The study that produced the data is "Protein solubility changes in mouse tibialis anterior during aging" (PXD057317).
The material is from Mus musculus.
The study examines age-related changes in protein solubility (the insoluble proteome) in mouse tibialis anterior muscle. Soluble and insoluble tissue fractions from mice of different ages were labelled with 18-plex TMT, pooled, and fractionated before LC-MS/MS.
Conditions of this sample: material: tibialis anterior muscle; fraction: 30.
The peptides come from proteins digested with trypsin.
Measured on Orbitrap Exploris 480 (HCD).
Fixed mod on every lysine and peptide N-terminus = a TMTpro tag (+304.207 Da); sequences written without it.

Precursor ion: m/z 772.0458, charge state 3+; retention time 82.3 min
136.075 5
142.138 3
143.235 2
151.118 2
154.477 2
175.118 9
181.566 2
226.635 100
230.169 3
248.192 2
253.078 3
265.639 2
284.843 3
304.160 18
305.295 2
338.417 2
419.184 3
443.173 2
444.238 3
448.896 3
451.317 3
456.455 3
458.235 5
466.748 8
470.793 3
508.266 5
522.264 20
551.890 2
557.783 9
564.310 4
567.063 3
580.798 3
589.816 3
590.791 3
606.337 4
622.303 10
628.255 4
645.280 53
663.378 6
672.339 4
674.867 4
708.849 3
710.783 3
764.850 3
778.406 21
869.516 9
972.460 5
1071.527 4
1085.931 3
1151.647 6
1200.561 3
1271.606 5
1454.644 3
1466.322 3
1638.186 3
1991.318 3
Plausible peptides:
  MAGVDHQAEVIVDPEDER (prob. 99%)
PTMs: only the fixed ones; Theoretical neutral mass: 2313.1232 Da; Mass error: -3.3 ppm; Matched intensity: 44%; Bond coverage: 12 of 17; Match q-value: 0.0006; From protein: Bystin (Bysl, O54825); Residues: 113-130; Measured neutral mass: 2313.116 Da; Order not shown by the fragments: M1-G3, I11-D13, P14-E15
Matched peaks:
136.075 5 unknown
142.138 3 unknown
143.235 2 unknown
151.118 2 unknown
154.477 2 unknown
175.118 9 y1+
181.566 2 unknown
226.635 100 unknown
230.169 3 unknown
248.192 2 unknown
253.078 3 unknown
265.639 2 unknown
284.843 3 unknown
304.160 18 y2+
305.295 2 unknown
338.417 2 unknown
419.184 3 y3+
443.173 2 unknown
444.238 3 unknown
448.896 3 unknown
451.317 3 unknown
456.455 3 unknown
458.235 5 b6++
466.748 8 unknown
470.793 3 unknown
508.266 5 unknown
522.264 20 b7++
551.890 2 unknown
557.783 9 b8++
564.310 4 b3+
567.063 3 unknown
580.798 3 unknown
589.816 3 unknown
590.791 3 unknown
606.337 4 unknown
622.303 10 b9++
628.255 4 y5-NH3+
645.280 53 y5+
663.378 6 b4+
672.339 4 unknown
674.867 4 unknown
708.849 3 unknown
710.783 3 unknown
764.850 3 unknown
778.406 21 b5+
869.516 9 unknown
972.460 5 y8+
1071.527 4 y9+
1085.931 3 unknown
1151.647 6 unknown
1200.561 3 y10+
1271.606 5 y11+
1454.644 3 unknown
1466.322 3 unknown
1638.186 3 unknown
1991.318 3 unknown